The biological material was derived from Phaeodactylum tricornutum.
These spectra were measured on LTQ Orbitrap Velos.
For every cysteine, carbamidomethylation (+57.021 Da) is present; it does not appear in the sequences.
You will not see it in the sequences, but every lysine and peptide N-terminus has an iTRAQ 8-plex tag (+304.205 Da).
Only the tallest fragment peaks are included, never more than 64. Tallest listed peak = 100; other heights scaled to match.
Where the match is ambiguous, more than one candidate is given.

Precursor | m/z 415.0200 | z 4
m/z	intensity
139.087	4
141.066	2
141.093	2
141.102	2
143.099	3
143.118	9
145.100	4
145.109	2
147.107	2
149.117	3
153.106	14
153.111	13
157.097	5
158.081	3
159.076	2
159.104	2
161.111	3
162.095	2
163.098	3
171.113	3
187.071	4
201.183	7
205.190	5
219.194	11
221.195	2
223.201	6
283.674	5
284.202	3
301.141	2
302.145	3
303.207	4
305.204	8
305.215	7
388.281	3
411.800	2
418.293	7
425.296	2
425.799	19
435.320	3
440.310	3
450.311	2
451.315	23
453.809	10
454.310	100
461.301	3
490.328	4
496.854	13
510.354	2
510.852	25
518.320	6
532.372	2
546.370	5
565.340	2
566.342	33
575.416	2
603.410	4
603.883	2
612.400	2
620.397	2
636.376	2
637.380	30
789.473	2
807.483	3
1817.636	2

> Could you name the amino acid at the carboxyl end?
K = lysine.

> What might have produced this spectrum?
LKGLADK
Conf.: 98%

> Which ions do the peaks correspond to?
143.118 internal-GL-CO; 159.076 internal-AD-CO; 171.113 internal-GL; 187.071 internal-AD; 283.674 y2 2+; 305.215 cleaved tag; 418.293 b1; 425.799 b2 2+; 451.315 y1; 454.310 b3 2+; 490.328 internal-KG; 510.852 b4 2+; 546.370 b5 2+; 566.342 y2; 603.410 internal-KGL; 603.883 b6 2+; 620.397 y6 2+; 637.380 y3; 789.473 y5-H2O; 807.483 y5

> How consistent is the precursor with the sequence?
The error is -11.6 ppm, given a calculated m/z of 415.0248.

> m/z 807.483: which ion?
Assignment for m/z 807.483: y5, i.e. the last 5 residues (GLADK), charge 1+.